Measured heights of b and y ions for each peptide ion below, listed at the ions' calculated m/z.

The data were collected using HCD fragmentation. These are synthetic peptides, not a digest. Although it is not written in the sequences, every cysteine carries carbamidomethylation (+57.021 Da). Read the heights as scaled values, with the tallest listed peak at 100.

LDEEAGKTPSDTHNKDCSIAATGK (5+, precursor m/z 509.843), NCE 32
147.113  39 "y1"
204.134  36 "y2"
229.118  26 "b2"
305.182  43 "y3"
376.219  35 "y4"
434.547  8 "y12(3+)"
447.256  100 "y5"
468.230  28 "y13(3+)"
525.766  8 "y10(2+)"
560.340  27 "y6"
567.934  17 "y16(3+)"
580.267  9 "b16(3+)"
582.788  20 "y11(2+)"
601.616  17 "y17(3+)"
647.372  31 "y7"
651.317  19 "y12(2+)"
663.322  16 "y19(3+)"
687.001  29 "y20(3+)"
701.841  11 "y13(2+)"
723.995  7 "b20(3+)"
730.015  16 "y21(3+)"
759.354  9 "y14(2+)"
802.870  13 "y15(2+)"
807.403  51 "y8"
851.397  41 "y16(2+)"
901.921  10 "y17(2+)"
922.430  49 "y9"

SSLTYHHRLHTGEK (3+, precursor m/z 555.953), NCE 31
147.113  10 "y1"
175.071  19 "b2"
276.155  1 "y2"
288.155  3 "b3"
333.177  4 "y3"
389.203  5 "b4"
420.738  5 "y7(2+)"
434.225  7 "y4"
489.267  18 "y8(2+)"
491.746  2 "b8(2+)"
548.288  1 "b9(2+)"
552.266  2 "b5"
557.797  28 "y9(2+)"
571.283  4 "y5"
616.818  7 "b10(2+)"
639.329  37 "y10(2+)"
667.342  1 "b11(2+)"
684.367  3 "y6"
689.852  100 "y11(2+)"
695.852  3 "b12(2+)"
746.394  69 "y12(2+)"
760.374  17 "b13(2+)"
789.910  21 "y13(2+)"
840.469  3 "y7"
977.528  5 "y8"
1114.586  1 "y9"

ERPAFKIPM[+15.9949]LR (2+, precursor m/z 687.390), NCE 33
175.119  75 "y1"
286.151  100 "b2"
288.203  11 "y2"
532.291  13 "y4"
544.818  20 "y9(2+)"
601.309  7 "b5"
622.868  65 "y10(2+)"
729.404  13 "b6"
842.488  16 "b7"
1088.629  42 "y9"

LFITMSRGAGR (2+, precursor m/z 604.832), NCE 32
175.119  33 "y1"
232.140  5 "y2"
258.654  2 "y5(2+)"
261.160  100 "b2"
302.170  4 "y6(2+)"
303.178  3 "y3"
360.199  24 "y4"
367.690  7 "y7(2+)"
374.244  10 "b3"
418.214  12 "y8(2+)"
453.747  4 "b8(2+)"
474.756  27 "y9(2+)"
475.292  6 "b4"
548.290  34 "y10(2+)"
603.332  5 "y6"
734.373  6 "y7"
835.420  15 "y8"
849.465  10 "b7"
906.487  7 "b8"
948.504  9 "y9"
977.524  4 "b9"
1034.545  17 "b10"
1095.573  3 "y10"

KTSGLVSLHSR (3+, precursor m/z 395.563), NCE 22
175.119  3 "y1"
200.109  29 "y3(2+)"
230.150  4 "b2"
256.651  8 "y4(2+)"
262.151  18 "y2"
300.167  23 "y5(2+)"
337.198  5 "b7(2+)"
349.701  11 "y6(2+)"
399.210  56 "y3"
406.243  4 "y7(2+)"
434.754  16 "y8(2+)"
462.269  5 "b9(2+)"
478.270  55 "y9(2+)"
487.287  30 "b5"
512.294  18 "y4"
528.793  100 "y10(2+)"
586.356  14 "b6"
599.326  76 "y5"
673.388  14 "b7"
698.394  26 "y6"
786.472  7 "b8"
868.500  7 "y8"

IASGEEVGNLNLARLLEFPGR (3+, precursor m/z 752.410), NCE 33
175.119  4 "y1"
185.128  40 "b2"
232.140  1 "y2"
272.160  7 "b3"
329.193  7 "y3"
458.225  3 "b5"
476.262  20 "y4"
494.290  2 "y8(2+)"
529.809  4 "y9(2+)"
586.351  3 "y10(2+)"
587.267  3 "b6"
605.304  5 "y5"
643.372  8 "y11(2+)"
686.336  1 "b7"
699.914  8 "y12(2+)"
718.388  2 "y6"
756.936  11 "y13(2+)"
785.447  100 "y14(2+)"
825.962  1 "b16(2+)"
831.472  2 "y7"
834.981  52 "y15(2+)"
890.484  4 "b17(2+)"
899.502  41 "y16(2+)"
964.018  12 "b18(2+)"
964.023  12 "y17(2+)"
992.534  30 "y18(2+)"
1036.050  78 "y19(2+)"
1041.055  2 "b20(2+)"
1071.569  29 "y20(2+)"